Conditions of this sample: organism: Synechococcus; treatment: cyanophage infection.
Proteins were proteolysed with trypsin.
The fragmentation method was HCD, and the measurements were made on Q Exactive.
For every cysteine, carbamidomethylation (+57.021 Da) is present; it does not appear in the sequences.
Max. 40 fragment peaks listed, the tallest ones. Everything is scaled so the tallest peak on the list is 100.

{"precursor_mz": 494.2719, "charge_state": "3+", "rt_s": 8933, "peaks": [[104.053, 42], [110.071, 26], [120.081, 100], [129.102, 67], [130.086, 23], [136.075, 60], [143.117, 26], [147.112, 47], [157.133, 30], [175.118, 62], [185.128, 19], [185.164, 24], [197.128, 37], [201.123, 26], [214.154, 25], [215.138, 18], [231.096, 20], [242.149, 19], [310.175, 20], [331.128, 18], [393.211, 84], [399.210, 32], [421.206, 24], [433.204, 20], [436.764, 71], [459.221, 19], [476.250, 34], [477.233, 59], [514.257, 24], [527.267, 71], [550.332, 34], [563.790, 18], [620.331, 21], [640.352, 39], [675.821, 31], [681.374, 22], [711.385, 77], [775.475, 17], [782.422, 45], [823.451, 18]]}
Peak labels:
M immonium 104.05
H immonium 110.07
y1 175.12
a2 214.15
b2 242.15
y3 399.21
y9++ 514.26
y4 527.27
b5-H2O 550.33
y10++ 563.79
y11++ 620.33
y5 640.35
b6-H2O 681.37
y6 711.39
y7 782.42
b8-H2O 823.45
Match: QLLVNMAAIQSHR
Match probability: 0.99
Elemental formula: C63H109N21O18S | Calculated monoisotopic mass: 1479.7980 Da | Error: -2.8 ppm | Matched intensity: 39% | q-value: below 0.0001